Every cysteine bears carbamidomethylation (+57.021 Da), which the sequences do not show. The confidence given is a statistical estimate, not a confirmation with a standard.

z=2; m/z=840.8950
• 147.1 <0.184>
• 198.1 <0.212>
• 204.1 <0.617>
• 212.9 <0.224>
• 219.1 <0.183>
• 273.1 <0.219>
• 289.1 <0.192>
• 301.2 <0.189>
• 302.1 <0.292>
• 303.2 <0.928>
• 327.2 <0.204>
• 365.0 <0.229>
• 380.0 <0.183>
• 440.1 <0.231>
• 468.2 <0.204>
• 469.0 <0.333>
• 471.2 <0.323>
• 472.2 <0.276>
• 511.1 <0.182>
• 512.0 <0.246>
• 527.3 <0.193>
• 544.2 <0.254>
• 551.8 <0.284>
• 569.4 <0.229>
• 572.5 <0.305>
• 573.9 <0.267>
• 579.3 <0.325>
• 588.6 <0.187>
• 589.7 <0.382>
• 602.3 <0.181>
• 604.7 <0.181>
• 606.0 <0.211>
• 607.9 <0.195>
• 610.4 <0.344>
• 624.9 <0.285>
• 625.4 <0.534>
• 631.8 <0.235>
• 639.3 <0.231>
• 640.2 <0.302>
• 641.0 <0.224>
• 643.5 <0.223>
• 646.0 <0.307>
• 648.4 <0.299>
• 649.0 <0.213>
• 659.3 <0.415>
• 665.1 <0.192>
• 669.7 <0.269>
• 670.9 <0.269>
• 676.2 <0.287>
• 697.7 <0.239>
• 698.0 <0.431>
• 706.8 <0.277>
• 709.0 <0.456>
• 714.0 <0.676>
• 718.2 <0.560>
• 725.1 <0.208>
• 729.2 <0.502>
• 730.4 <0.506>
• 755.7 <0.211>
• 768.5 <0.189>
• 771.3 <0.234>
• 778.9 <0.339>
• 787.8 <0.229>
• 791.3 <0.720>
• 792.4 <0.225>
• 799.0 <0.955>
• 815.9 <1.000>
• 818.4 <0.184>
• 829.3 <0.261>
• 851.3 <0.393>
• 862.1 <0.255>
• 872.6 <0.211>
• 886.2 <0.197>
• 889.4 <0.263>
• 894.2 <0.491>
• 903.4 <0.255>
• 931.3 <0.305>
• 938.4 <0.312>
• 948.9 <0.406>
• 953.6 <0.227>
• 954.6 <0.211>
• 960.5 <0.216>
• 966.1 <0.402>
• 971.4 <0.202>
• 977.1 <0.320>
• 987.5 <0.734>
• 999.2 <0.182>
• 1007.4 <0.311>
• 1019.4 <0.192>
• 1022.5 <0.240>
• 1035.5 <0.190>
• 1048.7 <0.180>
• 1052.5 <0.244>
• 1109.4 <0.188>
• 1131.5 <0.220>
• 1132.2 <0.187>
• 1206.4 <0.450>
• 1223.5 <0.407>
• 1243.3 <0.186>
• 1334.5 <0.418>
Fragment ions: y1 at 147.1, y2 at 204.1, a4 at 301.2, y3 at 303.2, a6 at 544.2, y8 at 791.3, y8 M+1 at 792.4, y9 at 938.4, y10-NH3 at 1035.5, y10 at 1052.5, y11 at 1109.4, b12 at 1206.4, y12 at 1223.5
Match: LSGAENGNFSDNTAVGK (prob. 0.99)
Modified residues: none; Elemental formula: C69H109N21O28; Monoisotopic mass: 1679.7751 Da; Bond coverage: 9 of 16; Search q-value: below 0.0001; Protein match: Na-Ca exchanger/integrin-beta4 (Tery_1772, Q114P2); Residues: 745-761; Species: Trichodesmium erythraeum

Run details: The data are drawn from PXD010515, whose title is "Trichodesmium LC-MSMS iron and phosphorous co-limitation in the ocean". organism=Trichodesmium erythraeum IMS101. Recorded for this sample: strain: IMS101. Enzymatic digestion was performed using trypsin. MS/MS acquired on Orbitrap Fusion. Low-resolution MS/MS; allow 0.5 m/z on fragment masses.